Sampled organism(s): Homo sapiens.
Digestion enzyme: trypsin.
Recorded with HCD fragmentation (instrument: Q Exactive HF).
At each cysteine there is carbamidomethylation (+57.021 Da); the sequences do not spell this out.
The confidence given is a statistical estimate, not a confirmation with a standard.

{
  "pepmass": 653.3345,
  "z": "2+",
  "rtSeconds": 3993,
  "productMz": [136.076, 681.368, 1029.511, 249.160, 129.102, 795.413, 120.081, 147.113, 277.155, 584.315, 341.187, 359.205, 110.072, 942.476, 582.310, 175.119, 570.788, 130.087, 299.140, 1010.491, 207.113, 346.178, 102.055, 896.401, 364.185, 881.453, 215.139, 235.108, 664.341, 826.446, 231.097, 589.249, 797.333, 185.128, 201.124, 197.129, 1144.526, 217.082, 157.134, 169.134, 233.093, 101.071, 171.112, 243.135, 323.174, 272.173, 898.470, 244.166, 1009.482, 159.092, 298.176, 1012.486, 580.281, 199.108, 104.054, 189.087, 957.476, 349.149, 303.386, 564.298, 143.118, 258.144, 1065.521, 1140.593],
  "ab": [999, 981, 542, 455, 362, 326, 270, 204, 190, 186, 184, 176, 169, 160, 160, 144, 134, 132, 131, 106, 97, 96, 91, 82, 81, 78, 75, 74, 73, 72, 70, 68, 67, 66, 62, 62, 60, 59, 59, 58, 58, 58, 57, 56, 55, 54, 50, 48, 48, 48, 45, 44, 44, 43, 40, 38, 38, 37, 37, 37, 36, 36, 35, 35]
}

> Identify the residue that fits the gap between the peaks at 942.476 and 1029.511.
A difference of 87.035 is observed; it matches serine (S), residue mass 87.032.

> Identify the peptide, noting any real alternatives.
YLSFNPPQPSR - almost certain

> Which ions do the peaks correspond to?
175.119 y_1
359.205 y_3
584.315 y_5
681.368 y_6
341.187 y_6^2+
795.413 y_7
942.476 y_8
1029.511 y_9
277.155 b_2
364.185 b_3
664.341 y_6-NH3
1012.486 y_9-NH3
346.178 b_3-H2O
249.160 a_2
201.124 internal LS
207.113 internal SF-CO
235.108 internal SF
323.174 internal PPQ
349.149 internal SFN
101.071 immonium Q
120.081 immonium F
136.076 immonium Y

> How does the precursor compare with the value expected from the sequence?
+2.4 ppm, based on a calculated m/z of 653.3329.